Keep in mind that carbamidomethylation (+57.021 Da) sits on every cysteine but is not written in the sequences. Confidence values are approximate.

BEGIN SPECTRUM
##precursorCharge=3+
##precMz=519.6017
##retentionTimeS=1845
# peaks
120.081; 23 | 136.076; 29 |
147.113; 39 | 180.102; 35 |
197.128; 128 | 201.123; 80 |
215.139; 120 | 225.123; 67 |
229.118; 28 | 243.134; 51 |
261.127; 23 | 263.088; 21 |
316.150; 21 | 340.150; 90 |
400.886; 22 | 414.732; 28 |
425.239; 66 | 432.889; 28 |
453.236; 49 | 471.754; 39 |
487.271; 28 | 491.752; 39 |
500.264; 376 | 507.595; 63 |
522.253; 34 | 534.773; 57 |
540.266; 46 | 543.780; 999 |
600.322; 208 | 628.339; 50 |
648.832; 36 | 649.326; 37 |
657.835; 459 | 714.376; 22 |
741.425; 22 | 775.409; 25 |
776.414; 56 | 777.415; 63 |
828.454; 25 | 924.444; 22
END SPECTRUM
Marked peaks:
y1+	147.113
y6+	628.339
y7+	741.425
y8+	828.454
y8++	414.732
y9++	471.754
y10++	500.264
y11++	543.780
y12++	600.322
y13++	657.835
y14++	714.376
b2+	243.134
y10-NH3++	491.752
y11-H2O++	534.773
y13-H2O++	648.832
y13-NH3++	649.326
b2-H2O+	225.123
b3-H2O+	340.150
b4-H2O+	453.236
b5-H2O+	540.266
a2+	215.139
internal-LS	201.123
internal-LD	229.118
internal-DLS	316.150
Putative peptide: ELDLSGNSLSHSAVK
Conf.: almost certain
Next best: -
Modifications: none
Monoisotopic mass: 1555.7842 Da
Share of listed intensity explained: 82%
Residues whose order the peaks leave open: S10-V14

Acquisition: Sample conditions: run type: standard. Fragmented by HCD. The sample consists of synthetic peptides.